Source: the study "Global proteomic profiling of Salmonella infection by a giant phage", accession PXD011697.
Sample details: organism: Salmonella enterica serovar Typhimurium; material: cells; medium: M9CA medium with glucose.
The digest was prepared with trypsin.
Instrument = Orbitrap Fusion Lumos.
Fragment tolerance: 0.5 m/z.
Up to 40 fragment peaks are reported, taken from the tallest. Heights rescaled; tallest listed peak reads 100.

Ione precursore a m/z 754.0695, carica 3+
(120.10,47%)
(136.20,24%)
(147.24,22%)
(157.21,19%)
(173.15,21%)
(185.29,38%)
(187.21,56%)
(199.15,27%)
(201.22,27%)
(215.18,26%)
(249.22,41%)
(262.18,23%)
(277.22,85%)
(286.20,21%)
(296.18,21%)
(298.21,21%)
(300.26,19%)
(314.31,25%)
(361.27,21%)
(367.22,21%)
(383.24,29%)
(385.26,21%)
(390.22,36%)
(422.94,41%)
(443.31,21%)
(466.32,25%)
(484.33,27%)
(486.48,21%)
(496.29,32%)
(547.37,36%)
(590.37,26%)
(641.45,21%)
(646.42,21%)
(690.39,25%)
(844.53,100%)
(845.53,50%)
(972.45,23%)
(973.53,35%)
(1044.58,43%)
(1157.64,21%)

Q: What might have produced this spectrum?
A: FEIVTPSESILAEPTVSVVDK
Probability correct: 99%
Also possible: none

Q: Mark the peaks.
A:
- 147.24: y1
- 262.18: y2
- 361.27: y3
- 547.37: y5
- 646.42: y6
- 844.53: y8
- 422.94: y8++
- 973.53: y9
- 1044.58: y10
- 1157.64: y11
- 277.22: b2
- 390.22: b3
- 590.37: b5
- 443.31: y4-NH3
- 972.45: b9-H2O
- 249.22: a2
- 120.10: imm. F
- 845.53: y8 M+1

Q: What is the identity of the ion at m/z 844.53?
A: Ion: y8. m/z: 844.53. Corresponds to the last 8 residues (PTVSVVDK), charge 1+.

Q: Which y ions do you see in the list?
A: y1, y2, y3, y5, y6, y8, y9, y10 and y11.

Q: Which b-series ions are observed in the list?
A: b2, b3 and b5.

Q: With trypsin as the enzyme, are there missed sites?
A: No, none.